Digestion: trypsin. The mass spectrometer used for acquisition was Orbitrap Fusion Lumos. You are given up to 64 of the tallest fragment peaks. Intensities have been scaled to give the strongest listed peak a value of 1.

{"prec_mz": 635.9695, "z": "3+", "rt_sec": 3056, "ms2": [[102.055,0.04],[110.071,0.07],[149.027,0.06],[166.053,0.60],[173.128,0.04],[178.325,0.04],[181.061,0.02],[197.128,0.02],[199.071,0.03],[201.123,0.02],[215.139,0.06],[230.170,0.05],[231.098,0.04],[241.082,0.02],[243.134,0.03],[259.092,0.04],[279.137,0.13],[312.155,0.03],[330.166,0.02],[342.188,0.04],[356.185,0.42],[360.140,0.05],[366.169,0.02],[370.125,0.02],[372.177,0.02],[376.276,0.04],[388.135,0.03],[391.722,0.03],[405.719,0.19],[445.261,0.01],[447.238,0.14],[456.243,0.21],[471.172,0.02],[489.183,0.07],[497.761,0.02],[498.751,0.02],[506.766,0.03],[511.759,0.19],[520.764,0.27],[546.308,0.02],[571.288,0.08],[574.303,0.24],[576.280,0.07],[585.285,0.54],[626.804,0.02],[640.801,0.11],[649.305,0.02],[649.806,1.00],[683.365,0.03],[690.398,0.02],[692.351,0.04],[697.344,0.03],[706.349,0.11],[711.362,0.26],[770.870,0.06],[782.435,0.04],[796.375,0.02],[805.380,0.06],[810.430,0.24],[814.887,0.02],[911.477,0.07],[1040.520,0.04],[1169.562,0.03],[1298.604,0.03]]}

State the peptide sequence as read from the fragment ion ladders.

At charge 3+, a precursor m/z of 635.9695 gives a neutral mass of 1904.887 Da.

The y series goes from the C-terminus, and its starting value is water plus a proton (19.018):
y1 166.053: +147.035 = M(+15.99)
y2 279.137: +113.084 = L/I
y3 366.169: +87.032 = S
From the final y ion to the whole peptide (MH+): 1539.72 = an unread stretch

In the b series, reading runs from the N-terminus and begins at a proton (1.007):
b? 445.261: +444.254 = a mass that would fit N + T, or Q + S, after taking off the terminal +229.16
b? 574.303: +129.042 = E
b? 711.362: +137.059 = H
b? 810.430: +99.068 = V
b? 911.477: +101.047 = T
b? 1040.520: +129.043 = E
b? 1169.562: +129.042 = E
b? 1298.604: +129.042 = E

Across the two ladders, b 1298.604 to the complement of y 366.169: 242.13 = a mass that would fit E + L/I

These singly charged ions give only part of the sequence: [444.254]EHVTEEE[242.13]SLM[+15.9949]. L is written for L/I.

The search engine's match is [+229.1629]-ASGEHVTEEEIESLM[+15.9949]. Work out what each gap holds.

444.254 = [+229.1629]-ASG (calculated 444.254)
242.13 = IE (calculated 242.127)
Total: 1904.888 Da calculated, 1904.887 Da from the precursor.

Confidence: 99%
Annotation:
immonium E	102.06
immonium H	110.07
y1	166.05
internal VT-CO	173.13
internal VT	201.12
y2-CH4SO	215.14
cleaved tag	230.17
internal TE	231.10
internal EE-H2O	241.08
internal EI	243.13
internal EE	259.09
y2	279.14
internal VTE-H2O	312.16
internal VTE	330.17
b5++	356.19
internal TEE	360.14
y3	366.17
internal EEE-H2O	370.13
internal EEI	372.18
internal EEE	388.14
b6++	405.72
b3	445.26
b7-H2O++	447.24
b7++	456.24
internal TEEE	489.18
b8-H2O++	511.76
b8++	520.76
a4	546.31
b4	574.30
b9-H2O++	576.28
b9++	585.29
b10-H2O++	640.80
b10++	649.81
a5	683.37
b11-H2O++	697.34
b11++	706.35
b5	711.36
b12++	770.87
a6	782.44
b13-H2O++	805.38
b6	810.43
b7	911.48
b8	1040.52
b9	1169.56
b10	1298.60